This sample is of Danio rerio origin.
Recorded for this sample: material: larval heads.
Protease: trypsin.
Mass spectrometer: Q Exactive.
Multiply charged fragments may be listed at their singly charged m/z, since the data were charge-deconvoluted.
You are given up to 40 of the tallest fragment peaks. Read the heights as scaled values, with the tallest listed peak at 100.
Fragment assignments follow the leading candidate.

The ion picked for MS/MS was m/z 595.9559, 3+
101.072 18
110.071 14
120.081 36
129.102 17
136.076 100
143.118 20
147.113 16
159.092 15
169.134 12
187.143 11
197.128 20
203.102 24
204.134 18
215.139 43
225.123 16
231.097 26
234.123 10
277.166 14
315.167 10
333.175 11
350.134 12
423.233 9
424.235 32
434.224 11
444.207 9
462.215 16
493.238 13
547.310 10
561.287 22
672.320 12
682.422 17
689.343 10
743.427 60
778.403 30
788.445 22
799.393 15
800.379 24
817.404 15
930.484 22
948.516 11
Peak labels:
147.113 → y1 +K
204.134 → y2 +G
333.175 → y3 +E
462.215 → y4 +E
561.287 → y5 +V
689.343 → y6 +Q
817.404 → y7 +Q
930.484 → y8 +L
231.097 → b2 +TE
129.102 → y1-H2O
315.167 → y3-H2O
444.207 → y4-H2O
672.320 → y6-NH3
799.393 → y7-H2O
800.379 → y7-NH3
203.102 → a2
350.134 → internal FSD
101.072 → immonium Q
120.081 → immonium F
136.076 → immonium Y
Leading candidate: TEFSDYILQQVEEGK, probability 0.99
Modifications: none
Formula: C79H120N18O29
Theoretical neutral mass: 1784.8469 Da
Share of listed intensity explained: 53%
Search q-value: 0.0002
From protein: peptidylprolyl isomerase (fkbp9, Q6DBZ1)
Protein's organism: Danio rerio